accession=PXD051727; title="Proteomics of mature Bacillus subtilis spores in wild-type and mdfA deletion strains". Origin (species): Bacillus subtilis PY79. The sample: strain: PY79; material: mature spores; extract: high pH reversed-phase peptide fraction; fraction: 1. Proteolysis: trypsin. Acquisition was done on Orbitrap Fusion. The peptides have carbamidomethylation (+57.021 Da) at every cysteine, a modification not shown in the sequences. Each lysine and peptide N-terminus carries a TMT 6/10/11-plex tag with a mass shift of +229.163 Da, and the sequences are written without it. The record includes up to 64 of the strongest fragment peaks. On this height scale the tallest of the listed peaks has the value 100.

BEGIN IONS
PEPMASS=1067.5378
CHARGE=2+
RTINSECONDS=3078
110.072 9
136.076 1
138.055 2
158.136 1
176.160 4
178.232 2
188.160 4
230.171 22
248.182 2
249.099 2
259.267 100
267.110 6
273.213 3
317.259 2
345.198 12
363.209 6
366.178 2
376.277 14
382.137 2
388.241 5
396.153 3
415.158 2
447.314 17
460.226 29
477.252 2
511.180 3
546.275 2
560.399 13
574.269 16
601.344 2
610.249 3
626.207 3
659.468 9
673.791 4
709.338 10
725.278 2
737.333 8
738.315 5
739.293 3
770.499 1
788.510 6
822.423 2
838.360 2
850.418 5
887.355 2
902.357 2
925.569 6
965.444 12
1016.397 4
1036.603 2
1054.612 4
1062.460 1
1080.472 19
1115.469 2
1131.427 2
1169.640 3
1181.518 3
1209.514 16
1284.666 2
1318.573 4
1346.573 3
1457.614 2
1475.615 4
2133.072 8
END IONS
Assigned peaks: 110.07 -> imm(H), 136.08 -> imm(Y), 230.17 -> intact tag, 249.10 -> internal EH-H2O, 267.11 -> internal EH, 345.20 -> b1, 366.18 -> internal HEV, 376.28 -> y1, 382.14 -> internal DEH, 396.15 -> internal EHE, 447.31 -> y2, 460.23 -> b2, 511.18 -> internal DEHE, 546.28 -> a3, 560.40 -> y3, 574.27 -> b3, 659.47 -> y4, 673.79 -> b9++, 709.34 -> a4, 737.33 -> b4, 738.32 -> b10++, 770.50 -> y5-H2O, 788.51 -> y5, 822.42 -> a5, 850.42 -> b5, 925.57 -> y6, 965.44 -> b6, 1036.60 -> y7-H2O, 1054.61 -> y7, 1062.46 -> b7-H2O, 1080.47 -> b7, 1169.64 -> y8, 1181.52 -> a8, 1209.51 -> b8, 1284.67 -> y9, 1318.57 -> a9, 1346.57 -> b9, 1457.61 -> b10-H2O, 1475.62 -> b10
Best match: DN(+0.98)NYLDDEHEVIAK (prob. 98%)
Elemental formula: C87[13C]8H146N20[15N]2O33
Calculated mass: 2133.0632 Da
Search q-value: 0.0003
Source protein: Spore coat protein E (cotE, P14016)
Position in protein: 93-106